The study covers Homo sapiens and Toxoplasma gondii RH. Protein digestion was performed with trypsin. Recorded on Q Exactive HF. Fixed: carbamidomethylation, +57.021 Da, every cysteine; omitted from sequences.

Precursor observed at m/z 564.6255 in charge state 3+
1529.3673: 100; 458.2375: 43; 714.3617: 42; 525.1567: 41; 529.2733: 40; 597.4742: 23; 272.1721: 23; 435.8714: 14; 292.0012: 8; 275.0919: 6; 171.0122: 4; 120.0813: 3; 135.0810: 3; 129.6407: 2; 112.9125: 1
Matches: {"TYHLAQGCLGSAASKK": "60%"}
Identified fragments:
1529.3673: 100 <?>; 458.2375: 43 <?>; 714.3617: 42 <b6>; 525.1567: 41 <?>; 529.2733: 40 <?>; 597.4742: 23 <?>; 272.1721: 23 <?>; 435.8714: 14 <?>; 292.0012: 8 <?>; 275.0919: 6 <?>; 171.0122: 4 <?>; 120.0813: 3 <?>; 135.0810: 3 <?>; 129.6407: 2 <?>; 112.9125: 1 <?>